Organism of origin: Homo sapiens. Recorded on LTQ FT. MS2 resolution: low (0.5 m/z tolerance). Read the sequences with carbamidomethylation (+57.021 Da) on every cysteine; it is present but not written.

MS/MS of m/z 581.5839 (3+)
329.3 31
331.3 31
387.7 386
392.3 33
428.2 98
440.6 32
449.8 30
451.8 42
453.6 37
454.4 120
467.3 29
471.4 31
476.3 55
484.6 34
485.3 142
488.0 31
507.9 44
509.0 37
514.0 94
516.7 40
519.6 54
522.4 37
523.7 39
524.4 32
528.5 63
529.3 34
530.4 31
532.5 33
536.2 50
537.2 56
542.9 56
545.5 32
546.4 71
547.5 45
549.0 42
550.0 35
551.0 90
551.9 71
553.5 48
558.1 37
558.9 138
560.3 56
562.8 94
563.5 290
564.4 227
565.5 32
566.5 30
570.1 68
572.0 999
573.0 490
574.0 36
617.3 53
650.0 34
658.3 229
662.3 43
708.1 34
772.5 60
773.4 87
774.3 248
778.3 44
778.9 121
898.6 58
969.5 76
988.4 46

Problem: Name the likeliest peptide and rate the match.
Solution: {"GEPGSP(+15.99)GENGAP(+15.99)GQM(+15.99)GPR": 0.95}

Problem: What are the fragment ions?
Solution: y3 at 329.3, y7 at 774.3, y7++ at 387.7, y9++ at 451.8, y13++ at 658.3, y16++ at 778.9, b5 at 428.2, b11 at 969.5, b11++ at 485.3

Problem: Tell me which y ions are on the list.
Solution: y3, y7, y9, y13 and y16.

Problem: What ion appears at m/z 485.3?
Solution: The peak at m/z 485.3 belongs to b11++, i.e. the first 11 residues (GEPGSPGENGA), charge 2+.

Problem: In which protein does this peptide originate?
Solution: Collagen alpha-1(I) chain (COL1A1, P02452), residues 287 to 304.

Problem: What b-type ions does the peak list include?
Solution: b5 and b11.